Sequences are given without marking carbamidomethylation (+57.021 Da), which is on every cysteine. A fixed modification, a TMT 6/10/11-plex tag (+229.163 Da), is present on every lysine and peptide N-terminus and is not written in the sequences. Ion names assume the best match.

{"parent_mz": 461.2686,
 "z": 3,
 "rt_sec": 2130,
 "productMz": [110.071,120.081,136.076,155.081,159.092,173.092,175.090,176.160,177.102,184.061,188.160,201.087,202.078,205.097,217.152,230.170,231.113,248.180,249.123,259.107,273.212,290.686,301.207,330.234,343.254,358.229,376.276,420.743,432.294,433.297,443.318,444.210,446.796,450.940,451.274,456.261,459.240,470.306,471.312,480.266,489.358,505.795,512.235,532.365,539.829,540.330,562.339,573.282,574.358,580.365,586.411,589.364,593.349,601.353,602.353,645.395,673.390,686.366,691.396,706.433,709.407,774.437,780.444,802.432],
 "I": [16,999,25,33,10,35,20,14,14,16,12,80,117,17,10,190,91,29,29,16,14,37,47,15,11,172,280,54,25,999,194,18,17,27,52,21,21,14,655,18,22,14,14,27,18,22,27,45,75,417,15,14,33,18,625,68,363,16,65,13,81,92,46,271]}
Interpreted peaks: 376.28 y1 | 433.30 y2 | 217.15 y2²⁺ | 580.37 y3 | 290.69 y3²⁺ | 709.41 y4 | 780.44 y5 | 301.21 b1 | 358.23 b2 | 471.31 b3 | 602.35 b4 | 673.39 b5 | 802.43 b6 | 691.40 y4-H2O | 273.21 a1 | 330.23 a2 | 443.32 a3 | 574.36 a4 | 645.40 a5 | 774.44 a6 | 173.09 AE-CO internal | 177.10 FG-CO internal | 201.09 AE internal | 205.10 FG internal | 120.08 immonium F | 230.17 cleaved tag
Best candidate: AGIMAEFGK, probability 99%
PTMs: only the fixed ones; Elemental formula: C57[13C]8H106N12[15N]2O16S; Precursor mass error: -0.1 ppm; Explained intensity: 85%; Backbone bonds with an ion: 8 of 8; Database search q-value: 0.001; Observed mass: 1380.784 Da; Order taken from the database: none

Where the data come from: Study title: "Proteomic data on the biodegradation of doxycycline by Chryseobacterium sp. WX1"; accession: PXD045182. Derived from Chryseobacterium sp. P567. Proteolysis was carried out with trypsin. MS instrument: Orbitrap Exploris 480 | fragmentation: HCD.